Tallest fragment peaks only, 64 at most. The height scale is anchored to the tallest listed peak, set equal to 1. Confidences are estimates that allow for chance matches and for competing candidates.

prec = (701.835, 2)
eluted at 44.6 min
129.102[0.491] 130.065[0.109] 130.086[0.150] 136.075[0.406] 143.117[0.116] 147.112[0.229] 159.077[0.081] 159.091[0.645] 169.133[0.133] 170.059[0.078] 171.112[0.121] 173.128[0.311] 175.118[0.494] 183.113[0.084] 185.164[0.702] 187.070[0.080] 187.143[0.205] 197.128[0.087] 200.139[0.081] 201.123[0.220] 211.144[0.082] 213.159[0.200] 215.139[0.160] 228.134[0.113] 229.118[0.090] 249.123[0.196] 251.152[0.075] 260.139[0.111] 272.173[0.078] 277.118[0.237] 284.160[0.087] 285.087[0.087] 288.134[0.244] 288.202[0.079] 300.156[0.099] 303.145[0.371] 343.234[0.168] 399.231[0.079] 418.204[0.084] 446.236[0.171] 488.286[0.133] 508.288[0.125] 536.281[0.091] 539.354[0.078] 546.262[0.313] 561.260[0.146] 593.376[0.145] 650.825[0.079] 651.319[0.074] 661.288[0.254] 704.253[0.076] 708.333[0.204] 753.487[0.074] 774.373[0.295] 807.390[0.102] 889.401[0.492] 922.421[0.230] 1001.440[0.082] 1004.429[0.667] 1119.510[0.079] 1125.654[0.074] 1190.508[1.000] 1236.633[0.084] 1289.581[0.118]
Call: IVWDDLDQQDR
How sure: very high
Modifications: none | Formula: C60H91N17O22 | Matched intensity: 44% | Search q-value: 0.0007 | Precursor neutral mass: 1401.655 Da | Residues the ladder does not order: Q9-D10
Explained peaks: 1190.508 = y9, 185.164 = a2, 1004.429 = y8, 159.091 = imm W, 175.118 = y1, 889.401 = y7, 546.262 = y4, 774.373 = y6, 661.288 = y5, 201.123 = internal DL-CO, 213.159 = b2, 1289.581 = y10, 229.118 = internal DL, 418.204 = y3

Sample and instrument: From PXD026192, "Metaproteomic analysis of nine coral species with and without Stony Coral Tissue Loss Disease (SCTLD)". Digestion enzyme: trypsin. Instrument | Orbitrap Fusion Lumos.